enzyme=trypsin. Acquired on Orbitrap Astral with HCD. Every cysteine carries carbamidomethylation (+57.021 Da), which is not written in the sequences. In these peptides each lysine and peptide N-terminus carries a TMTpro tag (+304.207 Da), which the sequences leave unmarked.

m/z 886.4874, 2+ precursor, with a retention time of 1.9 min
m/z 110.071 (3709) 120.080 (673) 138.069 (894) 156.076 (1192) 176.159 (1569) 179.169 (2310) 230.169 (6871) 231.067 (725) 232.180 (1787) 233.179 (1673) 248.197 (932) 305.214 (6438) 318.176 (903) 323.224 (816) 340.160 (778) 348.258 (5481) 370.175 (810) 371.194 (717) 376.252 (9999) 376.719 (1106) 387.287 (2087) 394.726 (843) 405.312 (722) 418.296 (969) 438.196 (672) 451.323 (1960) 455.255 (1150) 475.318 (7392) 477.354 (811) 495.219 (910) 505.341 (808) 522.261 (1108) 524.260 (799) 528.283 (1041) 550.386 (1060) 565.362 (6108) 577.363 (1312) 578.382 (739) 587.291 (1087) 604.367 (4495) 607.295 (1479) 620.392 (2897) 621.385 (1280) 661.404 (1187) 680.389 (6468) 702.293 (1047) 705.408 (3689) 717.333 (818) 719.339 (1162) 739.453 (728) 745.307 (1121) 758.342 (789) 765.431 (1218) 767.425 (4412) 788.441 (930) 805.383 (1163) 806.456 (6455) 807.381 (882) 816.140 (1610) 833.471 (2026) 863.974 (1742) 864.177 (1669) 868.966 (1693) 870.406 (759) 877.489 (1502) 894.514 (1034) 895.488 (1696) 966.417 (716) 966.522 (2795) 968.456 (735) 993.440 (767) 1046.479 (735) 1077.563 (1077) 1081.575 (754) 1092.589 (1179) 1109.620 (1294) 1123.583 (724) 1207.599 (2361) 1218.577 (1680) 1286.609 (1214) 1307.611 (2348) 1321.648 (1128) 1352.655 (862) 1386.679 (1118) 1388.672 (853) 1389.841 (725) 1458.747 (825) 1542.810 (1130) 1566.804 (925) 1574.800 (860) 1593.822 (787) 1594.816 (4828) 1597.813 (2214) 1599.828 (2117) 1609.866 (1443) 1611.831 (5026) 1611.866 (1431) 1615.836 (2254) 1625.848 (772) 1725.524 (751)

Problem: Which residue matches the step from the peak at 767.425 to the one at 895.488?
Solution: Gap of 128.063 observed, consistent with residue mass 128.059 for glutamine (Q).

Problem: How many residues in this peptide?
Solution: Number of residues: 11.

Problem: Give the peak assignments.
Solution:
mz,ion
305.214,intact tag
348.258,a1
376.252,b1
451.323,y1
475.318,b2
565.362,y2
604.367,b3
680.389,y3
705.408,b4
767.425,y4
788.441,b5-H2O
806.456,b5
877.489,b6
895.488,y5
966.522,y6
1092.589,b8
1207.599,b9
1321.648,b10

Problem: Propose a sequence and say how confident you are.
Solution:
- AVETTAQSDNK	99%

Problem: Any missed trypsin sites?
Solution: There are none.

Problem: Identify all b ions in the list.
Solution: b1, b2, b3, b4, b5, b6, b8, b9 and b10.

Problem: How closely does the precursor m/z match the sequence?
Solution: The calculated m/z is 886.4877, so the error is -0.4 ppm.